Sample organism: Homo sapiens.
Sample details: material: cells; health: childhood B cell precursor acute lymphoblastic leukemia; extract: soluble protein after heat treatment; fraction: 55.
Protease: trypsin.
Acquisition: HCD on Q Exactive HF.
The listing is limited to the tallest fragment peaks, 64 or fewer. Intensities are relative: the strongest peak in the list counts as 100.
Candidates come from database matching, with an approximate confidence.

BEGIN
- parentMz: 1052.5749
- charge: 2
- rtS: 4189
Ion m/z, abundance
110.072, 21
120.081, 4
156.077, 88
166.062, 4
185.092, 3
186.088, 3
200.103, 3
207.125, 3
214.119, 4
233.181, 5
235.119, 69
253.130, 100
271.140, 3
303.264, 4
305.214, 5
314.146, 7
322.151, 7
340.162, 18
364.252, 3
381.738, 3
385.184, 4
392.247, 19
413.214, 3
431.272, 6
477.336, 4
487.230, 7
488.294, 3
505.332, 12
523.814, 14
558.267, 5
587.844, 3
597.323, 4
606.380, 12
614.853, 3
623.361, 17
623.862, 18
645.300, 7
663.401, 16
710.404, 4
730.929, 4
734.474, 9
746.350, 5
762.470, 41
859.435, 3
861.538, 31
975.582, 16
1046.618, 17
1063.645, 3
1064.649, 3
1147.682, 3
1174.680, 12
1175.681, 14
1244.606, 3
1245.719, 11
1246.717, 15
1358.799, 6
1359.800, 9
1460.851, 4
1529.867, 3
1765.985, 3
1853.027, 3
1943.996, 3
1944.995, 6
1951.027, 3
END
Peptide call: (tmtpro)-SLTGVVNAQALTSAFSPH
Estimated probability: 0.99
Also possible: none
Calculated monoisotopic mass: 2103.1285 Da
Error: +3.2 ppm
Matched intensity: 83%
Protein match: D-3-phosphoglycerate dehydrogenase (PHGDH, O43175)
Organism: Homo sapiens
Observed mass: 2103.135 Da
Peptide ends: one end was not made by the enzyme
Stretches of unproven order: none
Matched peaks:
110.072 immonium H
120.081 immonium F
156.077 y1
185.092 int SP
186.088 int NA
200.103 int AQ
214.119 int VN
235.119 y2-H2O
253.130 y2
271.140 int AQA
305.214 intact tag
314.146 int NAQ
322.151 y3-H2O
340.162 y3
364.252 a1
385.184 int NAQA
392.247 b1
413.214 int VNAQ
477.336 a2
487.230 y4
505.332 b2
558.267 y5
606.380 b3
645.300 y6
663.401 b4
734.474 a5
746.350 y7
762.470 b5
859.435 y8
861.538 b6
975.582 b7
1046.618 b8
1174.680 b9
1175.681 b9 iso1
1245.719 b10
1246.717 b10 iso1
1358.799 b11
1359.800 b11 iso1